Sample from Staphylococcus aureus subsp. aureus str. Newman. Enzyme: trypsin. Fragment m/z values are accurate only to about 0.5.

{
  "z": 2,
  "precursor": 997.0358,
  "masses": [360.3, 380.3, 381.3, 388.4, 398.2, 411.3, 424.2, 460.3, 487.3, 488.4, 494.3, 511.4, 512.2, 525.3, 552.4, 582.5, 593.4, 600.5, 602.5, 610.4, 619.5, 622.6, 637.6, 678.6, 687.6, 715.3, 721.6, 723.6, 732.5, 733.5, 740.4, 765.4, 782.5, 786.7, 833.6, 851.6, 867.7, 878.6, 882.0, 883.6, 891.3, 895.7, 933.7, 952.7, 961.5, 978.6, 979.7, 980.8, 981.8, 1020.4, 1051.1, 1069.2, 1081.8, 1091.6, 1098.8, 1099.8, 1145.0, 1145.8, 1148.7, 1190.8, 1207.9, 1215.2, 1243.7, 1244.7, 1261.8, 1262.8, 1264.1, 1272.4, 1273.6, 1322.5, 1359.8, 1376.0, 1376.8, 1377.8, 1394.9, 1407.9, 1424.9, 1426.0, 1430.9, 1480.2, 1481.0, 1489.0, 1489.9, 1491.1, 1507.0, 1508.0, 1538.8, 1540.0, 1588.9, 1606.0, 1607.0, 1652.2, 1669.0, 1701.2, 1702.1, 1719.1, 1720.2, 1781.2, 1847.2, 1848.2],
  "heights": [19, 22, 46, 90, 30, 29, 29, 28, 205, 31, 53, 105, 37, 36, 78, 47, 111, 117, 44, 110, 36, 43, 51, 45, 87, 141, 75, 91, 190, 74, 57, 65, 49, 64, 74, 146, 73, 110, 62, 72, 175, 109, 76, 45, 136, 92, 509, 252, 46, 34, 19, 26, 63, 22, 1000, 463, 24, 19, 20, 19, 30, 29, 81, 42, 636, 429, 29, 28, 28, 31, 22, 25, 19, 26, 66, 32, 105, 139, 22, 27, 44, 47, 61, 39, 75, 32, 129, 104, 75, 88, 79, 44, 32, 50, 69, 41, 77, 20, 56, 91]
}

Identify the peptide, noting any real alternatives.
IVLENYYTPNGEIVIQK
Match confidence: high, 99%

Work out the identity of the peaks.
388.4 (y3), 487.3 (y4), 600.5 (y5), 786.7 (y7), 1098.8 (y10), 1261.8 (y11), 1424.9 (y12), 1538.8 (y13), 1781.2 (y15), 891.3 (y15²⁺), 732.5 (b6), 895.7 (b7), 1507.0 (b13), 1606.0 (b14), 1719.1 (b15), 1847.2 (b16), 582.5 (y5-H2O), 883.6 (y8-NH3), 1243.7 (y11-H2O), 1407.9 (y12-NH3), 552.4 (b5-NH3), 715.3 (b6-NH3), 878.6 (b7-NH3), 978.6 (b8-H2O), 1489.0 (b13-H2O), 1489.9 (b13-NH3), 1588.9 (b14-NH3), 1701.2 (b15-H2O), 979.7 (y9-H2O or b8-NH3), 488.4 (y4+i), 733.5 (b6+i), 1099.8 (y10+i), 1262.8 (y11+i), 1508.0 (b13+i), 1540.0 (y13+i), 1607.0 (b14+i)